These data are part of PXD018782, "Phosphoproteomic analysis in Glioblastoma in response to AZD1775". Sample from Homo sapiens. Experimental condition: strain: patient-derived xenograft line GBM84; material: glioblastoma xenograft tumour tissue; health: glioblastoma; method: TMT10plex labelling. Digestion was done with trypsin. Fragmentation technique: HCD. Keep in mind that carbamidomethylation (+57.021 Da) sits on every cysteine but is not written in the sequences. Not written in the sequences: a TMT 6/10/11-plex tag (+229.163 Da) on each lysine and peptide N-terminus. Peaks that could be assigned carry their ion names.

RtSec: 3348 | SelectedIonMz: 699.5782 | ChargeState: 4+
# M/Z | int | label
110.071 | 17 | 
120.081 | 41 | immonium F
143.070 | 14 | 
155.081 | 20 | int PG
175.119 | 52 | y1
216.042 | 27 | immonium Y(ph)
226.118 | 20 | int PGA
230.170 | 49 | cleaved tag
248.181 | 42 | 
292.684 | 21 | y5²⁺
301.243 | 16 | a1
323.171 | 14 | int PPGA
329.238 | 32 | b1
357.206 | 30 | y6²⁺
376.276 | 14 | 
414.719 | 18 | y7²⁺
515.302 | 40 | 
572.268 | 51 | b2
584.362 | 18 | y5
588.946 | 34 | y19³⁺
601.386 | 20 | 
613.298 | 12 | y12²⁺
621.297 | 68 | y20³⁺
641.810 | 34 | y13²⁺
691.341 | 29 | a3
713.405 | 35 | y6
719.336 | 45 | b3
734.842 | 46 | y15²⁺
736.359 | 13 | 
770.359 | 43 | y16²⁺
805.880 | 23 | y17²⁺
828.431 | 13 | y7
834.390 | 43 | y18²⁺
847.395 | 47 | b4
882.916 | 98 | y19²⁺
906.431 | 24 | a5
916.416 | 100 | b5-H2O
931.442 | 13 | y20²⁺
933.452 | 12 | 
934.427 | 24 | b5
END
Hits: {"VY(+79.97)FQSPPGAAGEGPGGADDEGPVRR": "99%"}
Chemical formula: C115[13C]4H181N33[15N]O42P
Calculated mass: 2794.2915 Da
Precursor mass error: -2.8 ppm
Intensity explained: 87%
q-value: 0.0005
From protein: Protein phosphatase 1 regulatory subunit 14B (PPP1R14B, Q96C90)
Residues: 28-52
Protein's organism: Homo sapiens
Observed mass: 2794.284 Da
Order taken from the database: G11-E12, P14-D18, G21-R24